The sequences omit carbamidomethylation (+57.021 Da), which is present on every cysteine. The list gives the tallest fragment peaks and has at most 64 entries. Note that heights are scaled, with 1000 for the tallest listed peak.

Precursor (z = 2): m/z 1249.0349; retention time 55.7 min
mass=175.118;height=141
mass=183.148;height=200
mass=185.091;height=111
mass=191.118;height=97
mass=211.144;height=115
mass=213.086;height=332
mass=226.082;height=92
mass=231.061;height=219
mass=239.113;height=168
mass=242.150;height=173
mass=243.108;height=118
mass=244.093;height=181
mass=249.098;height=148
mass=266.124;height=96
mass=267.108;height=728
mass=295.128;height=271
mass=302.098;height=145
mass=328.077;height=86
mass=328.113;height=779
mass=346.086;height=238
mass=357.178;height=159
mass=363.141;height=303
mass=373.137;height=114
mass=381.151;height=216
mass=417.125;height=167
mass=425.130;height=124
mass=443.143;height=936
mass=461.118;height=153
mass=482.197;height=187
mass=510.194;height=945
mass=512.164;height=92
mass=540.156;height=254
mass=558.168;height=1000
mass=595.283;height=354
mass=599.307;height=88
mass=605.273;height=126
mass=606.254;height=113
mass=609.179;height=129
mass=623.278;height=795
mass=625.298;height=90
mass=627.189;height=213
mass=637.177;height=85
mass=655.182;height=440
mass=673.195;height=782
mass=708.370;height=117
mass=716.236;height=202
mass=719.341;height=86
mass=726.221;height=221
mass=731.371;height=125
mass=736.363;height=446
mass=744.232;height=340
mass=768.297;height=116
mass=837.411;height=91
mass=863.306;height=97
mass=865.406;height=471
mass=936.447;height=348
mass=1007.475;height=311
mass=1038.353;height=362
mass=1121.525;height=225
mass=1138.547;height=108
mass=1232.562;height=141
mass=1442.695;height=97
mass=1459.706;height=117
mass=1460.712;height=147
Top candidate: HENEILEAANQPLPDDDDDAFE [about even] or HENEIIEAANQPLPDDDDDAFE [about even]
Annotation, taking the likeliest candidate:
m/z 295.13: y2+
m/z 1038.35: y9+
m/z 267.11: b2+
m/z 381.15: b3+
m/z 510.19: b4+
m/z 623.28: b5+
m/z 736.36: b6+
m/z 865.41: b7+
m/z 936.45: b8+
m/z 1007.48: b9+
m/z 1121.53: b10+
m/z 625.30: b11++
m/z 1459.71: b13+
m/z 249.10: b2-H2O+
m/z 363.14: b3-H2O+
m/z 605.27: b5-H2O+
m/z 606.25: b5-NH3+
m/z 719.34: b6-NH3+
m/z 1232.56: b11-NH3+
m/z 1442.70: b13-NH3+
m/z 239.11: a2+
m/z 482.20: a4+
m/z 595.28: a5+
m/z 708.37: a6+
m/z 837.41: a7+
m/z 302.10: int. DDA
m/z 328.11: int. PDD
m/z 346.09: int. DDD
m/z 357.18: int. NEI
m/z 373.14: int. ENE
m/z 417.13: int. DDDA
m/z 443.14: int. PDDD
m/z 461.12: int. DDDD
m/z 558.17: int. PDDDD
m/z 673.20: int. PDDDDD
m/z 1460.71: b13+ M+1

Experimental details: Protein digestion was performed with trypsin. Ions fragmented via HCD.